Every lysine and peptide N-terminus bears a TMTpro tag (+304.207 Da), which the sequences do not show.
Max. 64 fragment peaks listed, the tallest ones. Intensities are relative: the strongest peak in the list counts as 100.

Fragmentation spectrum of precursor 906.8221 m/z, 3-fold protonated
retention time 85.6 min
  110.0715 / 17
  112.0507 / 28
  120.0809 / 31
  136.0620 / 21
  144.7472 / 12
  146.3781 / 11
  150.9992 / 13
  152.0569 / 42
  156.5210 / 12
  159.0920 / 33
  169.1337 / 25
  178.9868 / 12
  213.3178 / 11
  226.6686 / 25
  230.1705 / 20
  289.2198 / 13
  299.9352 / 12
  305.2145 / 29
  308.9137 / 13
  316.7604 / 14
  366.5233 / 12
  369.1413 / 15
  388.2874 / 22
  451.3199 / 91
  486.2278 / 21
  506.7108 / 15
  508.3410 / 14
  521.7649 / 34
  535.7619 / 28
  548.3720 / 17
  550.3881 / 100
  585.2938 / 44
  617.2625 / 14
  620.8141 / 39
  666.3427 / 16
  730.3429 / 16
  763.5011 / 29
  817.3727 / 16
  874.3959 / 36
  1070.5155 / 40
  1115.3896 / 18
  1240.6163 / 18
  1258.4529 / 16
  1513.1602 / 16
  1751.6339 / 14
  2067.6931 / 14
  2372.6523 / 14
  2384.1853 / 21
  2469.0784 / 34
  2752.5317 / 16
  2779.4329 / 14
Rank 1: YM(ox)N(deam)SGPVVAMVWEGLNVVK 90%
Modified residues: oxidation on M2 and deamidation on N3 | Mass error: +1.0 ppm | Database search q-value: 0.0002 | Observed mass: 2717.444 Da | Order taken from the database: Y1-N3, P6-V7, V8-A9, M10-L15, N16-V17
Interpreted peaks: 451.3199 -> y_1 +K | 550.3881 -> y_2 +V | 763.5011 -> y_4 +NV | 730.3429 -> b_3 +YM(ox)N(deam) | 817.3727 -> b_4 +S | 874.3959 -> b_5 +G | 1070.5155 -> b_7 +PV | 1240.6163 -> b_9 +VA | 666.3427 -> b_3-CH4SO | 159.0920 -> imm. W | 305.2145 -> intact tag

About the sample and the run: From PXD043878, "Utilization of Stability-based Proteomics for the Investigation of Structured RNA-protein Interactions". Source organism: Homo sapiens. The peptides come from proteins digested with trypsin. The fragmentation method was HCD, and the measurements were made on Orbitrap Exploris 480.